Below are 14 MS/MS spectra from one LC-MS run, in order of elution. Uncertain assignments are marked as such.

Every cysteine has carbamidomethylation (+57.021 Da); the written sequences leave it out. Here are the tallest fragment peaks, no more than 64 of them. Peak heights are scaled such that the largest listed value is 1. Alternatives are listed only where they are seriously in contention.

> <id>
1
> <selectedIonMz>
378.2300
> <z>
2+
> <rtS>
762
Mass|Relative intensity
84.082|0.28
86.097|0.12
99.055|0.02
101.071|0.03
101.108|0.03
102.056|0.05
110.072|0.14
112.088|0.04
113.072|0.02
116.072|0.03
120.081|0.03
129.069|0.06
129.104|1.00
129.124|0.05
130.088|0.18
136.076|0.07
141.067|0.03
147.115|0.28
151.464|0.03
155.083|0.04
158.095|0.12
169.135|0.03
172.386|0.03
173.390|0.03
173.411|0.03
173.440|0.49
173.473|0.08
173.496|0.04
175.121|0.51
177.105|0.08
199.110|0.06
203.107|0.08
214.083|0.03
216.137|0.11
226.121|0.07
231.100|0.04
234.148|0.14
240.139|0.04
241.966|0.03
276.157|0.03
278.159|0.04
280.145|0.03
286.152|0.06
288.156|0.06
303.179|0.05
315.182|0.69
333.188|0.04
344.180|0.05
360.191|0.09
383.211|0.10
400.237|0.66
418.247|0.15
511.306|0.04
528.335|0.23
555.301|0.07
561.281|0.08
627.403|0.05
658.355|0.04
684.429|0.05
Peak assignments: 400.237 [y3], 175.121 [y1], 84.082 [Imm-K-NH3], 528.335 [y4], 158.095 [y1-NH3], 383.211 [y3-NH3], 129.069 [b2], 286.152 [y2-NH3], 627.403 [y5], 303.179 [y2], 684.429 [y6], 112.088 [Imm-R-NH3], 511.306 [y4-NH3], 101.071 [a2], 101.108 [Imm-K]
Leading candidate: AGVKPQR
Certainty: 99%
Calculated monoisotopic mass: 754.4450 Da
Share of listed intensity explained: 32%
Bonds covered: 6 of 6
Taxon: Fusobacterium nucleatum
Order not shown by the fragments: none

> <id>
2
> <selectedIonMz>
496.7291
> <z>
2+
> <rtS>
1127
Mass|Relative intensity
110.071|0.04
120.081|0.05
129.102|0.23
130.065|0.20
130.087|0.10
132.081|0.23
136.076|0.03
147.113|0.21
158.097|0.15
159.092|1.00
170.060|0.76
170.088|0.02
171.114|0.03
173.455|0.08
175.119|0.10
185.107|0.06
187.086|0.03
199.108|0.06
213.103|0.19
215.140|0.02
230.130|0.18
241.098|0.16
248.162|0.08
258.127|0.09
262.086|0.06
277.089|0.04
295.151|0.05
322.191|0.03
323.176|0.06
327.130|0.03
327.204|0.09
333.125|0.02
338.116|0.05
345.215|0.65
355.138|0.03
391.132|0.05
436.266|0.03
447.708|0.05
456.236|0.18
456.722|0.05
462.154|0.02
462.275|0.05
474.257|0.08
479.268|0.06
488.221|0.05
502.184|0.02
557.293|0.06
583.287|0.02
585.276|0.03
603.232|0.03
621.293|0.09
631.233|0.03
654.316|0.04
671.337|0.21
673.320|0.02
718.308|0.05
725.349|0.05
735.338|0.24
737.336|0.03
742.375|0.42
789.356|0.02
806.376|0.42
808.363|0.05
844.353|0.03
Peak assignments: 159.092 [Imm-W], 345.215 [y3], 806.376 [y7], 742.375 [y7-CH4SO], 735.338 [y6], 129.102 [y1-H2O], 671.337 [y6-CH4SO], 147.113 [y1], 230.130 [a2], 130.087 [y1-NH3], 621.293 [y5], 258.127 [b2], 327.204 [y3-H2O], 248.162 [y2], 474.257 [y4], 557.293 [y5-CH4SO], 199.108 [internal PT], 262.086 [internal NM(+15.99)], 391.132 [internal NM(+15.99)E], 488.221 [precursor-NH3^2+], 718.308 [y6-NH3], 277.089 [internal M(+15.99)E], 355.138 [b3-NH3], 171.114 [internal PT-CO], 333.125 [internal ANM(+15.99)], 789.356 [y7-NH3]
Leading candidate: WANM(+15.99)EPTK
Certainty: 99%
Calculated monoisotopic mass: 991.4433 Da
Share of listed intensity explained: 59%
Bonds covered: 7 of 7
Taxon: Fusobacterium nucleatum
Order not shown by the fragments: none

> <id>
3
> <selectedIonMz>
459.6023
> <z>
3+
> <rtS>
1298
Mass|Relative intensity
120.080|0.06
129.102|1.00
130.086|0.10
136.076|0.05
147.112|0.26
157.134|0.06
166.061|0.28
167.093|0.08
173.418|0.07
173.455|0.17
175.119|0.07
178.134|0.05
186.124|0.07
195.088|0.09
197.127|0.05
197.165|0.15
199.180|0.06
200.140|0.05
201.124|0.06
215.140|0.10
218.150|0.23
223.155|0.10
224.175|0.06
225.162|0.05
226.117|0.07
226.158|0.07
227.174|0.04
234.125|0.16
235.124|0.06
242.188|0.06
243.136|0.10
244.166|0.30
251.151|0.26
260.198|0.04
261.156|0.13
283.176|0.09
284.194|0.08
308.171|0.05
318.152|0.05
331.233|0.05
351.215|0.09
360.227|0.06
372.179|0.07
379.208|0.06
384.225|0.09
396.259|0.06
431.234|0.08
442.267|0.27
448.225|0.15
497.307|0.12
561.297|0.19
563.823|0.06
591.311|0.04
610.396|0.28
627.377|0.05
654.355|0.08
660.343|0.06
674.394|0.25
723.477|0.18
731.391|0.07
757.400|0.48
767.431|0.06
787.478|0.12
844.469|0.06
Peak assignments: 129.102 [y1-H2O], 147.112 [y1], 251.151 [b2], 261.156 [y2], 223.155 [a2], 130.086 [y1-NH3], 731.391 [y6], 360.227 [y3], 563.823 [y10^2+], 844.469 [y7]
Leading candidate: IHPGKIEEIVNK
Certainty: 90%
Calculated monoisotopic mass: 1375.7823 Da
Share of listed intensity explained: 26%
Bonds covered: 6 of 11
Taxon: Fusobacterium nucleatum
Order not shown by the fragments: I1-H2, P3-K5, E7-I9

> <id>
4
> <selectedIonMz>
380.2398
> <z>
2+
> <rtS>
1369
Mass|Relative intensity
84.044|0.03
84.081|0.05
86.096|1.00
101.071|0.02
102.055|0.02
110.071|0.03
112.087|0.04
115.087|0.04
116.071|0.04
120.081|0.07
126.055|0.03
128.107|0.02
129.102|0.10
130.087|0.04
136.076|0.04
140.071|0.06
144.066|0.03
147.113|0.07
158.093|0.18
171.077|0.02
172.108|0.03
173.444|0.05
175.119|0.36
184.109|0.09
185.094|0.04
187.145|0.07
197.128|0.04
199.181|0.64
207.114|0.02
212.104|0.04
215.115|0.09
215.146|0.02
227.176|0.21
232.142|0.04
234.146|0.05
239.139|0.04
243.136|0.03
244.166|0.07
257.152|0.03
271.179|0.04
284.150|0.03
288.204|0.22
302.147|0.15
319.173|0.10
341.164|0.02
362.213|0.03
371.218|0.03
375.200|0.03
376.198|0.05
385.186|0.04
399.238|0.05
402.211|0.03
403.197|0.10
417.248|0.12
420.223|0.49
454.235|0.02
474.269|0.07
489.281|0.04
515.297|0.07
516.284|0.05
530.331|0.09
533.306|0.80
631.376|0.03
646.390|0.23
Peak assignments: 86.096 [Imm-L/I], 533.306 [y5], 199.181 [a2], 420.223 [y4], 175.119 [y1], 646.390 [y6], 227.176 [b2], 158.093 [y1-NH3], 302.147 [y3-NH3], 319.173 [y3], 403.197 [y4-NH3], 215.115 [y2-NH3], 515.297 [y5-H2O], 516.284 [y5-NH3], 112.087 [Imm-R-NH3], 232.142 [y2], 402.211 [y4-H2O]
Leading candidate: ILITSGR
Certainty: 85%
Not ruled out: LLITSGR (confidence 15%)
Calculated monoisotopic mass: 758.4650 Da
Share of listed intensity explained: 67%
Bonds covered: 6 of 6
Taxon: Fusobacterium nucleatum
Order not shown by the fragments: none

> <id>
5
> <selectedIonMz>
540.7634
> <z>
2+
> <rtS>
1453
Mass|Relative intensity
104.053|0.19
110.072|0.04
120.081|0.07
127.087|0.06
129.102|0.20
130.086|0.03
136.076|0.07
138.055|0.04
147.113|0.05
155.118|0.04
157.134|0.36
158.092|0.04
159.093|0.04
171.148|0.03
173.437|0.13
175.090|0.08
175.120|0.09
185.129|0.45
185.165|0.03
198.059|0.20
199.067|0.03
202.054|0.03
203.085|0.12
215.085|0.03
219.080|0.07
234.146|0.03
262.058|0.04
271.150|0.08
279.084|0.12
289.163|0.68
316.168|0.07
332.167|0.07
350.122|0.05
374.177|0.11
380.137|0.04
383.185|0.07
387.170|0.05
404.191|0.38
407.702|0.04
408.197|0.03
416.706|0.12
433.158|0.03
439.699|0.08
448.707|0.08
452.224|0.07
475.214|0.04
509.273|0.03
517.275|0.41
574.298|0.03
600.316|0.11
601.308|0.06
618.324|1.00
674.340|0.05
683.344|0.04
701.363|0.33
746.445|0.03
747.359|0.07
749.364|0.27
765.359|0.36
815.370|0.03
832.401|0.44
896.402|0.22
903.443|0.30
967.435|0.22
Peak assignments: 618.324 [y6], 289.163 [y3], 185.129 [b2], 832.401 [y8-CH4SO], 517.275 [y5], 404.191 [y4], 157.134 [a2], 765.359 [y7], 701.363 [y7-CH4SO], 903.443 [y9-CH4SO], 896.402 [y8], 967.435 [y9], 104.053 [Imm-M], 416.706 [y8-CH4SO^2+], 279.084 [internal MM(+15.99)], 203.085 [internal AM], 374.177 [y7-H2O^2+], 600.316 [y6-H2O], 175.120 [y1], 439.699 [y8-H2O^2+], 448.707 [y8^2+], 175.090 [internal AM-CO], 316.168 [b3], 383.185 [y7^2+], 350.122 [internal AMM(+15.99)], 158.092 [y1-NH3], 475.214 [y9-H2O^2+]
Leading candidate: IAMM(+15.99)TLDGGR
Certainty: 95%
Calculated monoisotopic mass: 1079.5104 Da
Share of listed intensity explained: 74%
Bonds covered: 8 of 9
Taxon: Fusobacterium nucleatum
Order not shown by the fragments: none

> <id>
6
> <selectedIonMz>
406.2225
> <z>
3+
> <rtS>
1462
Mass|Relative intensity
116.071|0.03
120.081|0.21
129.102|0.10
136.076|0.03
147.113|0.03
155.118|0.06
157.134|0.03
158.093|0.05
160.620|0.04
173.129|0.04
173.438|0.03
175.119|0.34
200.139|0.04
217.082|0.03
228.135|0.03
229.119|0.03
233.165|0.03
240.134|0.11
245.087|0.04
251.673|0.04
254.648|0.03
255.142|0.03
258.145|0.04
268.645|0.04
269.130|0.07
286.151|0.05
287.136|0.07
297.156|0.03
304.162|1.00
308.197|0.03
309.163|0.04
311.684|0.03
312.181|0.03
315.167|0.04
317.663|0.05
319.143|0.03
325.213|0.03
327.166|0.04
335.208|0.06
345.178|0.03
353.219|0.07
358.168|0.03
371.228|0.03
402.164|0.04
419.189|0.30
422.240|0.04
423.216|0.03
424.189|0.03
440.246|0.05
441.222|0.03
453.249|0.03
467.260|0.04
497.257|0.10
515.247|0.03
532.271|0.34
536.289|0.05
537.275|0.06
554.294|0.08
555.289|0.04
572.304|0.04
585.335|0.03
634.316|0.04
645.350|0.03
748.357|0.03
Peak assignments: 304.162 [y2], 175.119 [y1], 532.271 [y4], 419.189 [y3], 240.134 [b2-H2O], 554.294 [b5-H2O], 287.136 [y2-NH3], 353.219 [b3-H2O], 158.093 [y1-NH3], 286.151 [y2-H2O], 467.260 [b4-H2O], 315.167 [internal INS], 258.145 [b2], 402.164 [y3-NH3], 200.139 [internal IN-CO], 572.304 [b5], 228.135 [internal IN], 229.119 [internal LD], 371.228 [b3], 515.247 [y4-NH3], 645.350 [y5], 297.156 [internal INS-H2O]
Leading candidate: EKINSLLDER
Certainty: 99%
Calculated monoisotopic mass: 1215.6459 Da
Share of listed intensity explained: 60%
Bonds covered: 7 of 9
Taxon: Fusobacterium nucleatum
Order not shown by the fragments: E1-K2, N4-S5

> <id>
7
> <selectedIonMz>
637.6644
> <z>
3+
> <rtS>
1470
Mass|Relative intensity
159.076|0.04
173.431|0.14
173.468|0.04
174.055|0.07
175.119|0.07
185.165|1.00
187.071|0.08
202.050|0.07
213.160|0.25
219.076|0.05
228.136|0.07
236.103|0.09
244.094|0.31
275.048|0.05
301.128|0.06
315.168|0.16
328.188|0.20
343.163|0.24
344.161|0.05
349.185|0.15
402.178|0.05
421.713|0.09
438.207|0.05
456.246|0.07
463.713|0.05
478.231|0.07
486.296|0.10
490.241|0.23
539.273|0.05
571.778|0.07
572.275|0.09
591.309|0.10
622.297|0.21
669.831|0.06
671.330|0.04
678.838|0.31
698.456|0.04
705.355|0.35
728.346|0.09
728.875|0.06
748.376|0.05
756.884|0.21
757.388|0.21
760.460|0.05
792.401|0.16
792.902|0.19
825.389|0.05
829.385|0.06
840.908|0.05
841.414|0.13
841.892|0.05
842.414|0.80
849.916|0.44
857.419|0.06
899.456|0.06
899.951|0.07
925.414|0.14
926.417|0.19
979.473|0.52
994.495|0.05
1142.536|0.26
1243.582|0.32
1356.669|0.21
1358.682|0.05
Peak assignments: 185.165 [a2], 842.414 [y7], 979.473 [y8], 849.916 [y15^2+], 705.355 [y6], 1243.582 [y10], 244.094 [internal DAG], 678.838 [y11^2+], 1142.536 [y9], 213.160 [b2], 343.163 [internal VDAG], 490.241 [y8^2+], 757.388 [y13^2+ iso1], 756.884 [y13^2+], 1356.669 [y11], 622.297 [y10^2+], 328.188 [b3], 792.902 [y14^2+ iso1], 792.401 [y14^2+], 349.185 [y3], 591.309 [y5], 572.275 [y9^2+ iso1], 421.713 [y7^2+], 187.071 [internal DA], 899.951 [y16^2+ iso1], 456.246 [b5], 228.136 [internal NL], 175.119 [y1], 478.231 [y4], 571.778 [y9^2+], 899.456 [y16^2+], 301.128 [internal YH], 669.831 [y11-H2O^2+], 840.908 [y15-H2O^2+], 402.178 [internal TYH], 825.389 [y7-NH3], 748.376 [y13-NH3^2+], 159.076 [internal DA-CO]
Leading candidate: LVDAGVLTYHHNLESSR
Certainty: 99%
Calculated monoisotopic mass: 1909.9646 Da
Share of listed intensity explained: 80%
Bonds covered: 15 of 16
Taxon: Fusobacterium nucleatum
Order not shown by the fragments: none

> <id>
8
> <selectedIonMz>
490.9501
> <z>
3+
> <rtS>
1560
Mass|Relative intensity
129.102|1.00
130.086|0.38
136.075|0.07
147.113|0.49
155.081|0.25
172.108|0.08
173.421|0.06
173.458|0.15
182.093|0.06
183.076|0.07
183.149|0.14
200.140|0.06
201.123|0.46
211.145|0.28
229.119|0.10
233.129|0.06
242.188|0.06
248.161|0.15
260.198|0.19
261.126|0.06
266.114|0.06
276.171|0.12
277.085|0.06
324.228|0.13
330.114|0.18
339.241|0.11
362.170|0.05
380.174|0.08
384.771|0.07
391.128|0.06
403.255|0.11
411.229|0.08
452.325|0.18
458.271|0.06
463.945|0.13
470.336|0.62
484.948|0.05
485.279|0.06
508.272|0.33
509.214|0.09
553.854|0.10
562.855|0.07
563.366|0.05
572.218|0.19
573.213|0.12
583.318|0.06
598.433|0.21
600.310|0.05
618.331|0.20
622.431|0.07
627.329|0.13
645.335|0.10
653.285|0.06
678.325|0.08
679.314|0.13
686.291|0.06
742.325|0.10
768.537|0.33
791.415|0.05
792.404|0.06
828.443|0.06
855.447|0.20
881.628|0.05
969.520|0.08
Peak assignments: 129.102 [y1-H2O], 470.336 [y4], 147.113 [y1], 130.086 [y1-NH3], 768.537 [y7], 598.433 [y5], 260.198 [y2], 572.218 [b5-H2O], 452.325 [y4-H2O], 330.114 [b3-NH3], 324.228 [internal PLI], 339.241 [internal IKP], 553.854 [y10-H2O^2+], 742.325 [b7-H2O], 172.108 [a2], 384.771 [y7^2+], 562.855 [y10^2+], 183.076 [b2-NH3], 485.279 [precursor-NH3^3+], 242.188 [y2-H2O], 182.093 [b2-H2O], 686.291 [b6-NH3], 391.128 [internal M(+15.99)EN], 484.948 [precursor-H2O^3+], 881.628 [y8]
Leading candidate: QAM(+15.99)ENLGIKPLIK
Certainty: 99%
Calculated monoisotopic mass: 1469.8276 Da
Share of listed intensity explained: 52%
Bonds covered: 7 of 12
Taxon: Fusobacterium nucleatum
Order not shown by the fragments: Q1-M3, E4-N5, G7-I8, P10-L11

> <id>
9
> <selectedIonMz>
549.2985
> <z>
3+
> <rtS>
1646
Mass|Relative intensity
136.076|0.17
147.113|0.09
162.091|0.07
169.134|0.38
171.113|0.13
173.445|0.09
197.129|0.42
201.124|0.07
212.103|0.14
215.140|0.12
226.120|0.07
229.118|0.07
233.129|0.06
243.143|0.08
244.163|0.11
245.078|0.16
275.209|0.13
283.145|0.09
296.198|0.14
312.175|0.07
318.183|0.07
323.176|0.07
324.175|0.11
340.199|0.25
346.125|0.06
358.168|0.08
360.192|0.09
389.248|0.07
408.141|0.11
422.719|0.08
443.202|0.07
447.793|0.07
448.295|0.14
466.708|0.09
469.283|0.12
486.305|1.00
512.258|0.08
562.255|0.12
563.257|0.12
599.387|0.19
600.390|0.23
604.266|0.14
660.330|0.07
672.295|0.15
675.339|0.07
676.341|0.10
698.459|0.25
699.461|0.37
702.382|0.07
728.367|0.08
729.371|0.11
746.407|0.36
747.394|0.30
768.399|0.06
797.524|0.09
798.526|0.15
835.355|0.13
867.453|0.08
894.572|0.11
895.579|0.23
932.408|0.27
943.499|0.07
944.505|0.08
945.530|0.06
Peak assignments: 746.407 [y8], 215.140 [a2], 147.113 [y1], 243.143 [y3-H2O], 702.382 [y14^2+]
Leading candidate: ELTEDLAKPAVAFGGK
Certainty: 30%
Not ruled out: ELTEDIAKPAVAFGGK (confidence 30%)

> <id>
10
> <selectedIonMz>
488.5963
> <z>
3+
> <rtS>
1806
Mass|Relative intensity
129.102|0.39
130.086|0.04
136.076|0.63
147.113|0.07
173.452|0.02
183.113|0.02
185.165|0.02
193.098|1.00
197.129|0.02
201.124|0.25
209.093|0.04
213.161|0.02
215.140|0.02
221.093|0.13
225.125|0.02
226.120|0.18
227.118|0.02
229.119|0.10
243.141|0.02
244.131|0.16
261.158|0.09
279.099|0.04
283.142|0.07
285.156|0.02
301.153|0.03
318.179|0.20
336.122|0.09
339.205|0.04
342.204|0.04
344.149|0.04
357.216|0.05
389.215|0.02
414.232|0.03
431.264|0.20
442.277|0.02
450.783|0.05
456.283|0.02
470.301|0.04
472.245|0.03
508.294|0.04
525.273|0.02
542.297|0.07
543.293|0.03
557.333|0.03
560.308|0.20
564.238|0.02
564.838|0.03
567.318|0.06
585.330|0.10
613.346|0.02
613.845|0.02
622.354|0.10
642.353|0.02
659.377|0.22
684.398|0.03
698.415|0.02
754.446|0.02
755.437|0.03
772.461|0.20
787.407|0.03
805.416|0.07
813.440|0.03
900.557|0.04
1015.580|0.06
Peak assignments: 193.098 [a2], 136.076 [Imm-Y], 129.102 [y1-H2O], 201.124 [internal DL-CO], 659.377 [y6], 431.264 [y4], 772.461 [y7], 318.179 [y3], 560.308 [y5], 244.131 [y2-NH3], 221.093 [b2], 229.119 [internal DL], 622.354 [y11^2+], 261.158 [y2], 336.122 [b3], 147.113 [y1], 805.416 [b7], 542.297 [y5-H2O], 1015.580 [y9], 450.783 [y8^2+], 357.216 [internal LDK], 470.301 [internal LDKL], 508.294 [y9^2+], 900.557 [y8], 130.086 [y1-NH3], 279.099 [internal YD], 344.149 [internal DLD], 342.204 [internal LVE], 564.838 [y10^2+], 301.153 [y3-NH3], 472.245 [internal DLDK], 755.437 [y7-NH3], 787.407 [b7-H2O], 613.845 [y11-NH3^2+], 642.353 [y6-NH3], 456.283 [internal DKLV], 564.238 [b5], 213.161 [internal LV], 754.446 [y7-H2O], 613.346 [y11-H2O^2+], 185.165 [internal LV-CO], 285.156 [internal LGN]
Leading candidate: GYDLDKLVELGNK
Certainty: 99%
Calculated monoisotopic mass: 1462.7668 Da
Share of listed intensity explained: 85%
Bonds covered: 11 of 12
Taxon: Fusobacterium nucleatum
Order not shown by the fragments: G1-Y2

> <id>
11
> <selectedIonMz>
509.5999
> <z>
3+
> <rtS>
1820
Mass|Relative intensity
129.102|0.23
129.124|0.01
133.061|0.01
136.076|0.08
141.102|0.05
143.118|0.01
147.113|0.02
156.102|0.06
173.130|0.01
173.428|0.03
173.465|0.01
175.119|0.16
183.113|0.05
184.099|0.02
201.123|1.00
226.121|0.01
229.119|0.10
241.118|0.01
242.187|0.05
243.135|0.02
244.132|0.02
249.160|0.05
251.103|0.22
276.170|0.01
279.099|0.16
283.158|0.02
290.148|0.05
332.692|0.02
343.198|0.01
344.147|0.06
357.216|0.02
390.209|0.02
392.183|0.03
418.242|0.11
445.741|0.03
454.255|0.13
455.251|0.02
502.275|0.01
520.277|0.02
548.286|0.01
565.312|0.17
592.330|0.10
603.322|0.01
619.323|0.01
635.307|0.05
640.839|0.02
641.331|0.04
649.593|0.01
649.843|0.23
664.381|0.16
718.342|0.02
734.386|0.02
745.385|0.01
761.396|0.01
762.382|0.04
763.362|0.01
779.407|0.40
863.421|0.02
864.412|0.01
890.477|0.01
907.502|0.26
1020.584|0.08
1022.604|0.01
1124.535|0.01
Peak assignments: 201.123 [a2], 779.407 [y6], 907.502 [y7], 649.843 [y10^2+], 251.103 [internal DY-CO], 565.312 [y4], 664.381 [y5], 279.099 [internal DY], 175.119 [y1], 454.255 [y7^2+], 418.242 [y3], 592.330 [y9^2+], 229.119 [b2], 1020.584 [y8], 136.076 [Imm-Y], 344.147 [b3], 242.187 [internal LK], 290.148 [y2], 641.331 [y10-NH3^2+], 762.382 [y6-NH3], 392.183 [internal IDY], 445.741 [y7-NH3^2+], 863.421 [b7], 640.839 [y10-H2O^2+], 283.158 [y4^2+], 332.692 [y5^2+], 390.209 [y6^2+], 520.277 [internal DYLK], 357.216 [internal LKD], 244.132 [internal KD], 343.198 [internal KDV], 548.286 [y4-NH3], 890.477 [y7-NH3], 276.170 [internal FK], 761.396 [y6-H2O], 619.323 [b10^2+]
Leading candidate: DIDYLKDVFKDR
Certainty: 99%
Calculated monoisotopic mass: 1525.7777 Da
Share of listed intensity explained: 83%
Bonds covered: 10 of 11
Taxon: Fusobacterium nucleatum
Order not shown by the fragments: D1-I2

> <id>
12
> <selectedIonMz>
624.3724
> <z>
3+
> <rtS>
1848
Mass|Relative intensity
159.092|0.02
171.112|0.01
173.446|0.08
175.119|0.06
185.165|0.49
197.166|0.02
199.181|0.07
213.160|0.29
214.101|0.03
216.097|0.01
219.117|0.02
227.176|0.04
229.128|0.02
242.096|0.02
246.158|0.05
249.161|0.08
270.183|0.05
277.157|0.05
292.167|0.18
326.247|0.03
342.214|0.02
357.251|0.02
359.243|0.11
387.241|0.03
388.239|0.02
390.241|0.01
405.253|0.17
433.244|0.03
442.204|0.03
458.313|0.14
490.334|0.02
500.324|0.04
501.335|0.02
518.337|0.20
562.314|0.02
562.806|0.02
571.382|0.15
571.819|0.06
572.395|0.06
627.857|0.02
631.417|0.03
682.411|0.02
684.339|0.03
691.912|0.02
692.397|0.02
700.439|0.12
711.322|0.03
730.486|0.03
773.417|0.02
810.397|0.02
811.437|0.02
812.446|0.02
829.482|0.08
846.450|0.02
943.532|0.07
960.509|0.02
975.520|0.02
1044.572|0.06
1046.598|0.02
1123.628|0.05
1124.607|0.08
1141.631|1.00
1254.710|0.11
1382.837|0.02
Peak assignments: 1141.631 [y10], 185.165 [a2], 213.160 [b2], 518.337 [internal LIYK], 292.167 [internal YK], 405.253 [internal IYK], 458.313 [y4], 700.439 [y6], 359.243 [y3], 1254.710 [y11], 829.482 [y7], 1124.607 [y10-NH3], 249.161 [internal IY-CO], 943.532 [y8], 199.181 [internal LI-CO], 1044.572 [y9], 175.119 [y1], 1123.628 [y10-H2O], 277.157 [internal IY], 246.158 [y2], 227.176 [internal LI], 326.247 [b3], 730.486 [b6], 627.857 [y11^2+], 812.446 [y7-NH3], 229.128 [y2-NH3], 691.912 [y12^2+], 342.214 [y3-NH3], 562.314 [y10-H2O^2+], 562.806 [y10-NH3^2+], 216.097 [internal TN], 390.241 [internal LIY]
Leading candidate: VLIYKIPTNEELVIAR
Certainty: 99%
Calculated monoisotopic mass: 1870.0928 Da
Share of listed intensity explained: 79%
Bonds covered: 13 of 15
Taxon: Fusobacterium nucleatum
Order not shown by the fragments: V1-L2, E11-L12

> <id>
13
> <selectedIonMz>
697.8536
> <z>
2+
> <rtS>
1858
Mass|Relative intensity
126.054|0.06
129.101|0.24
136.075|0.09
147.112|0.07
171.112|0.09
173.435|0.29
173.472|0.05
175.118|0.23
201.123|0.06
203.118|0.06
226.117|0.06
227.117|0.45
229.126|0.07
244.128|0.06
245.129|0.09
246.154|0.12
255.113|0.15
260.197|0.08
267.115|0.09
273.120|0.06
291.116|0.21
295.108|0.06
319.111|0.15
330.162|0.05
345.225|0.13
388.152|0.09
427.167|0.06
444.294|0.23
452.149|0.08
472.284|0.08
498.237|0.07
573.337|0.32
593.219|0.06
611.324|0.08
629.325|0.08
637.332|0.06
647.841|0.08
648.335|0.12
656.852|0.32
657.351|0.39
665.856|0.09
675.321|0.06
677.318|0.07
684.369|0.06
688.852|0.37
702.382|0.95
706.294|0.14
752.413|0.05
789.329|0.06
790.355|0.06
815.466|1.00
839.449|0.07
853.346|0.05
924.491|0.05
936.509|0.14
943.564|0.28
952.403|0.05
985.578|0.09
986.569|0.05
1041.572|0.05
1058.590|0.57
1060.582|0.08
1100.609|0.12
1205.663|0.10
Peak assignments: 815.466 [y7], 702.382 [y6], 1058.590 [y9], 688.852 [precursor-H2O^2+], 573.337 [y5], 943.564 [y8], 175.118 [y1], 444.294 [y4], 319.111 [b2-H2O], 345.225 [y3], 246.154 [y2], 1205.663 [y10], 171.112 [internal VA], 665.856 [precursor-CH4SO^2+], 388.152 [b3-CH4SO], 452.149 [b3], 472.284 [y8^2+], 229.126 [y2-NH3], 675.321 [b5-H2O], 244.128 [internal DK], 684.369 [y6-H2O], 1041.572 [y9-NH3]
Leading candidate: (+42.01)-M(+15.99)FDKLEEVVAR
Certainty: 99%
Calculated monoisotopic mass: 1393.6912 Da
Share of listed intensity explained: 53%
Bonds covered: 10 of 10
Taxon: Fusobacterium nucleatum
Order not shown by the fragments: none

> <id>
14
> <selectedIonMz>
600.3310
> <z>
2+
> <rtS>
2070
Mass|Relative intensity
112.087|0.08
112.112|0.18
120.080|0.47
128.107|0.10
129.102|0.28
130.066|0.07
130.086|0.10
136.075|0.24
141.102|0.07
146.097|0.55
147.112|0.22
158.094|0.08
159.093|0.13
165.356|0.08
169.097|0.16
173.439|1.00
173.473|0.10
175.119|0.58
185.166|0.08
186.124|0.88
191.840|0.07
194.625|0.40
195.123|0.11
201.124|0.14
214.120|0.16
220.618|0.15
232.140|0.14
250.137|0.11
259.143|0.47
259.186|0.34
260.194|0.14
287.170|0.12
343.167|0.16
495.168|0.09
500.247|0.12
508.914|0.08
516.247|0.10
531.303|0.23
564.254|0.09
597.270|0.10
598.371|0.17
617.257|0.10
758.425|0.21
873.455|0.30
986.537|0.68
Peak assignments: 186.124 [a2], 986.537 [y8], 175.119 [y1], 873.455 [y7], 531.303 [y4], 758.425 [y6], 214.120 [b2], 232.140 [y2], 159.093 [Imm-W], 158.094 [y1-NH3], 112.087 [Imm-R-NH3]
Leading candidate: NVLDNIWLGR
Certainty: 99%
Calculated monoisotopic mass: 1198.6459 Da
Share of listed intensity explained: 34%
Bonds covered: 6 of 9
Taxon: Fusobacterium nucleatum
Order not shown by the fragments: N1-V2, N5-I6, W7-L8

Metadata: Organism: Fusobacterium nucleatum subsp. nucleatum ATCC 23726. Sample conditions: strain: ATCC 23726. Proteins were proteolysed with trypsin. The fragmentation method was HCD, and the measurements were made on Orbitrap Fusion.